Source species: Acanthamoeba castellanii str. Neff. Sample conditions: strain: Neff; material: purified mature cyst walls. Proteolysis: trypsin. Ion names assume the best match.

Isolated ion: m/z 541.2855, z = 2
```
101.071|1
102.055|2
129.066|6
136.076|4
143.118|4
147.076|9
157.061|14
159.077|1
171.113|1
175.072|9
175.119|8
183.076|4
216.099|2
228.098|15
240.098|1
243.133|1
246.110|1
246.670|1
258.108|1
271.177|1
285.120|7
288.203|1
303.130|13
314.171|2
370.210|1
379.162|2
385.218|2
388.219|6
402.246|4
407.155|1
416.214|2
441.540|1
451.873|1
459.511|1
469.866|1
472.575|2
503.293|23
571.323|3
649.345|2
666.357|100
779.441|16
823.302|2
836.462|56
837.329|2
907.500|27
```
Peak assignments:
  101.071 internal AG-CO
  129.066 internal AG
  136.076 Y immonium
  143.118 internal GI-CO
  147.076 a(2)
  157.061 b(2)-H2O
  159.077 internal SA
  171.113 internal GI
  175.072 b(2)
  175.119 y(1)
  216.099 internal TN
  228.098 b(3)-H2O
  246.110 b(3)
  271.177 y(2)-NH3
  285.120 b(4)-H2O
  288.203 y(2)
  303.130 b(4)
  379.162 internal YTN
  385.218 y(3)-NH3
  388.219 a(5)
  402.246 y(3)
  416.214 b(5)
  503.293 y(4)
  666.357 y(5)
  779.441 y(6)
  836.462 y(7)
  907.500 y(8)
Potential peptides:
  SSAGIYTNIR (0.99)
Modifications: none | Monoisotopic mass: 1080.5564 Da | Species: Acanthamoeba castellanii | Neutral mass: 1080.556 Da | Stretches of unproven order: none